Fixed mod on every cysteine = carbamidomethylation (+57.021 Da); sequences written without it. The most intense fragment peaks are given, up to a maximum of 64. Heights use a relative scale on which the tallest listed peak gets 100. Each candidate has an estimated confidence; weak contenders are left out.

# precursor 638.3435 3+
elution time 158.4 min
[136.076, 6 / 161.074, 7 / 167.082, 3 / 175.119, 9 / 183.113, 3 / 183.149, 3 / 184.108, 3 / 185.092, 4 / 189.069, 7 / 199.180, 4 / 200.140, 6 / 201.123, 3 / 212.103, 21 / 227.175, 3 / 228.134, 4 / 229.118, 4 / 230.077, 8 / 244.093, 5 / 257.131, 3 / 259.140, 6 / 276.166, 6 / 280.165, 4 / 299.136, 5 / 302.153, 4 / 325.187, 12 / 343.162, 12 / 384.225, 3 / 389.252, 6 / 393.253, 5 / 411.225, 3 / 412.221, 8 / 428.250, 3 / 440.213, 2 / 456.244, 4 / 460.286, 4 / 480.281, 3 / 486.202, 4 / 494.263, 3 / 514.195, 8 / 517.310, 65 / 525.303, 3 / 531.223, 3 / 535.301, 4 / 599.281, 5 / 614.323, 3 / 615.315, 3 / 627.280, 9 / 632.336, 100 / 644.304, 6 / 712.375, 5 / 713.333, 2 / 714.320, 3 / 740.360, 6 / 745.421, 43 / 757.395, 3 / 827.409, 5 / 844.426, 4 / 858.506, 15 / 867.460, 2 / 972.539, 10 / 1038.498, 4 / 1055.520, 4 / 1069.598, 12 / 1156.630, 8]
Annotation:
632.336: y6
517.310: y5
745.421: y7
212.103: internal-PN
858.506: y8
1069.598: y10
343.162: internal-IDN
325.187: internal-PNL
972.539: y9
175.119: y1
627.280: b6-NH3
412.221: internal-LSPN
230.077: internal-DN
1156.630: y11
514.195: b5-NH3
161.074: a2
189.069: b2
740.360: b7-NH3
276.166: y2
200.140: internal-NL-CO
259.140: y2-NH3
389.252: y3
644.304: b6
299.136: internal-SPN
244.093: internal-DGA
229.118: internal-ID
302.153: b3
460.286: y4
535.301: y10 2+
185.092: internal-SP
228.134: internal-NL
199.180: internal-LL-CO
456.244: internal-IDNL
1055.520: b10
1038.498: b10-NH3
844.426: b8
201.123: internal-LS
614.323: y6-H2O
183.113: internal-LS-H2O
184.108: internal-PN-CO
531.223: b5
615.315: y6-NH3
227.175: internal-LL
167.082: internal-SP-H2O
757.395: b7
428.250: internal-NLLS
Best match: GMIDNLLSPNLIDGALTR
Probability: 0.99
Other contenders: nothing close
Modified residues: none; Chemical formula: C82H141N23O27S; Error: -0.1 ppm; Cleavages seen: 15 of 17; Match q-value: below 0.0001; From protein: Glia-derived nexin (Serpine2, Q07235); Position in protein: 163-180; Species: Mus musculus; Observed mass: 1912.009 Da; Stretches of unproven order: G1-M2, D4-N5

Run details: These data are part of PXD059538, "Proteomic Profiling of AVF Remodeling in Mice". The sample originates from Mus musculus. Sample conditions: material: inferior vena cava tissue; time: postoperative day 7. The peptides result from digestion with trypsin. Which instrument? Q Exactive HF.